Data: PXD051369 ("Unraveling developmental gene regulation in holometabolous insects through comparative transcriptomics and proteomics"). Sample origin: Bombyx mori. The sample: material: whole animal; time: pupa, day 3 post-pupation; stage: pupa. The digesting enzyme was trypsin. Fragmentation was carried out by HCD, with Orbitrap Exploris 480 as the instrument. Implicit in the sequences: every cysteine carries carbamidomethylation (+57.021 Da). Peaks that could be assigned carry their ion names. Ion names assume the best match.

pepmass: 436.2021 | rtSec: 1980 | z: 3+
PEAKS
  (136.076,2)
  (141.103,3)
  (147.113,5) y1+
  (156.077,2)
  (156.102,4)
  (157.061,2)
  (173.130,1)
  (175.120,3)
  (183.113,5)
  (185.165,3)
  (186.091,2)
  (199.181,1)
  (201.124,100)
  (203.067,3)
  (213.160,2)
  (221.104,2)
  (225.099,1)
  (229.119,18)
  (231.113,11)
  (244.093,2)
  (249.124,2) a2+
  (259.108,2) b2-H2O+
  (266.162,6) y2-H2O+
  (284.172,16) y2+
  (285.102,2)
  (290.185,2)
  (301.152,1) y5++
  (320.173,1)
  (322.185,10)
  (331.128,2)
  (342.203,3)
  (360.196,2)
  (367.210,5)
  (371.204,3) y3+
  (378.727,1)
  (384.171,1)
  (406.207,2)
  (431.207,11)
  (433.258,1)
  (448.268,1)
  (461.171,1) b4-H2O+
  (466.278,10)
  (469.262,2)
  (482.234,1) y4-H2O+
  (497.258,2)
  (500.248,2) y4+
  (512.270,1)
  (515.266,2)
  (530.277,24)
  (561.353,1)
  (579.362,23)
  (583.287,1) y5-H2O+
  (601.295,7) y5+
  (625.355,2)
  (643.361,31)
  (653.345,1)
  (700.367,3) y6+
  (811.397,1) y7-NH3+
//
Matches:
1. EFSDQVTESHK [90%]
Formula: C55H83N15O22; Calculated mass: 1305.5837 Da; Precursor mass error: +0.6 ppm; Share of listed intensity explained: 14%; Cleavages seen: 6 of 10; From protein: Laminin subunit gamma-1 (A0A8R2ALQ3); Location: 1387-1397; Neutral mass: 1305.584 Da; Order taken from the database: E1-Q5